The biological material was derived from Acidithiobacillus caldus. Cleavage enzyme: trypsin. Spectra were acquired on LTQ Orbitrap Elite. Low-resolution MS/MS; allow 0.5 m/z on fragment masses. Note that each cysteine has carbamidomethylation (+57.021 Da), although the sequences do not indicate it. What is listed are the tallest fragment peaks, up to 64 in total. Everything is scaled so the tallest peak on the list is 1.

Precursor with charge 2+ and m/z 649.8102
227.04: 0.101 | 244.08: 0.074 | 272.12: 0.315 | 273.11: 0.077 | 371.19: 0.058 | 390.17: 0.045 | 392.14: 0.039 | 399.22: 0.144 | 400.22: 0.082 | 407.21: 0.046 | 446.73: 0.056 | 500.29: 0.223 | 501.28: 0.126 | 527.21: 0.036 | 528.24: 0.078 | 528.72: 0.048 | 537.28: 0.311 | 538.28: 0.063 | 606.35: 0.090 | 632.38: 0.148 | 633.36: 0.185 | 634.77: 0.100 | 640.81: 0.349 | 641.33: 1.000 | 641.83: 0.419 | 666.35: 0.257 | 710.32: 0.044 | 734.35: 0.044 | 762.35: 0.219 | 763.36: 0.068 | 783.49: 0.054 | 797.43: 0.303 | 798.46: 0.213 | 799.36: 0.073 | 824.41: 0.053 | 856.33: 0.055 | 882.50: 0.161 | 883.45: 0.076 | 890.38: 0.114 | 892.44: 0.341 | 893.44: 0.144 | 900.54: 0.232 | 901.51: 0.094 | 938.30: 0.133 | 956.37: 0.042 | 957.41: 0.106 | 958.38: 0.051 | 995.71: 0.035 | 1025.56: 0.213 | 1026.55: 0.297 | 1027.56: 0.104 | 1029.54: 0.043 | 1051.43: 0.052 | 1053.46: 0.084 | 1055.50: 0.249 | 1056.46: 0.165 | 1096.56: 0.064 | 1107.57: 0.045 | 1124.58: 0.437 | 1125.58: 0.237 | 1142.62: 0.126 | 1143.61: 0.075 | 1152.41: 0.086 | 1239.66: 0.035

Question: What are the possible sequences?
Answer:
* SRYPEEGAYAR, probability 99%

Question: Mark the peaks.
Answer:
  227.04 b2-NH3+
  244.08 b2+
  390.17 b3-NH3+
  392.14 y3-NH3+
  407.21 b3+
  446.73 y8++
  527.21 b9++
  528.24 y9++
  537.28 y5+
  538.28 y5+ isotope
  606.35 y10++
  633.36 b5+
  640.81 parent-H2O++
  666.35 y6+
  734.35 a6+
  762.35 b6+
  763.36 b6+ isotope
  890.38 b8+
  892.44 y8+
  893.44 y8+ isotope
  1053.46 b9+
  1055.50 y9+
  1056.46 y9+ isotope
  1096.56 a10+
  1107.57 b10-NH3+
  1124.58 b10+
  1125.58 b10+ isotope